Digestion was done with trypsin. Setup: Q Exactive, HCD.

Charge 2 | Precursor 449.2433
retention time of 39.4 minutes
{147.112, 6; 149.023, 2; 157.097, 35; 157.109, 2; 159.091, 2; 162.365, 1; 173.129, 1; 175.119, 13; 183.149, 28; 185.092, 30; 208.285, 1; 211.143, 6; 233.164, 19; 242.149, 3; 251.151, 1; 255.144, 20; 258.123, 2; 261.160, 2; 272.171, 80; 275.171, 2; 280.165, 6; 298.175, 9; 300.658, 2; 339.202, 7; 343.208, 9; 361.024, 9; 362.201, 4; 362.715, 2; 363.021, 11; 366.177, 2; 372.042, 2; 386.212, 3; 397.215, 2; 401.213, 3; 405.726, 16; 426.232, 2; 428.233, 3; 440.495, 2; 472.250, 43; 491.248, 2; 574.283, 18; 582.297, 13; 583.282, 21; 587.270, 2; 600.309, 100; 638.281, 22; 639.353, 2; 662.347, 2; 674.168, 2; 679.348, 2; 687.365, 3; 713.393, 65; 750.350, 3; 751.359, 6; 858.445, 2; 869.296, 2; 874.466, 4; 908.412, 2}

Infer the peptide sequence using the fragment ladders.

The neutral mass is 896.472 Da for the 2+ precursor at m/z 449.2433.

y ladder (C-terminus first), start = water + proton (19.018):
y1 175.119: +156.101 = R
y2 272.171: +97.052 = P
y3 401.213: +129.042 = E
y4 472.250: +71.037 = A
y5 600.309: +128.059 = Q
y6 713.393: +113.084 = L/I
Step from the last y ion to MH+: 184.09 = a gap (could be P + S, in either order)

We read the b series from the N-terminus, starting from a proton (1.007):
b2 185.092: +184.085 = a gap (could be P + S, in either order)
b3 298.175: +113.083 = L/I
b4 426.232: +128.057 = Q

Partial sequence: {184.085}LQAEPR. Leu and Ile weigh the same, so both are written L.

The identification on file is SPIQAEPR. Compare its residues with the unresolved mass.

The gap of 184.085 is SP, calculated 184.085.
Peptide mass: 896.472 Da (calculated).

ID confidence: 99%
Identified fragments: 175.119 [y1], 272.171 [y2], 401.213 [y3], 472.250 [y4], 600.309 [y5], 300.658 [y5(2+)], 713.393 [y6], 405.726 [y7(2+)], 185.092 [b2], 298.175 [b3], 426.232 [b4], 157.109 [y1-H2O], 255.144 [y2-NH3], 582.297 [y5-H2O], 583.282 [y5-NH3], 397.215 [y7-NH3(2+)], 280.165 [b3-H2O], 157.097 [a2], 183.149 [int PI-CO], 211.143 [int PI], 242.149 [int IQ], 339.202 [int PIQ]